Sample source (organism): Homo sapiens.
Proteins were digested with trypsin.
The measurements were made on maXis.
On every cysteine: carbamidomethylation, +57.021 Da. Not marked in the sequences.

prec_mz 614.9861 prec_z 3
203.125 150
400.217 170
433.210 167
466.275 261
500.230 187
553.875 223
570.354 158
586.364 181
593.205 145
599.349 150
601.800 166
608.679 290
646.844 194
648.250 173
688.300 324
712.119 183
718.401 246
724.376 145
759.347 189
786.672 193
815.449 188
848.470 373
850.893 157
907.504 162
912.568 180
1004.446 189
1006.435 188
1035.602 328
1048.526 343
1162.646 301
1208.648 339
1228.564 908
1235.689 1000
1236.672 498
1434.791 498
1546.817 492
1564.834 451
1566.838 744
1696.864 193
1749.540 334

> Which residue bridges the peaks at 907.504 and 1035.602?
The gap amounts to 128.098; the matching residue is lysine (K) at residue mass 128.095.

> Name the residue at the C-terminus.
Lysine (K).

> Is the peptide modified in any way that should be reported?
None to report.

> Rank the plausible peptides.
1. FMETVAEKALQEYRK, probability 0.99

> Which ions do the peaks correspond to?
466.275 is y3+; 718.401 is y12++; 907.504 is y7+; 1035.602 is y8+; 1235.689 is y10+; 1546.817 is y13-H2O+; 1564.834 is y13+; 1696.864 is b14+

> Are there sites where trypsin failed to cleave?
The count is 2, after K8 and R14.

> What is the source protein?
Clusterin (CLU, P10909), residues 430 to 444.

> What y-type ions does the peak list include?
y3, y7, y8, y10, y12 and y13.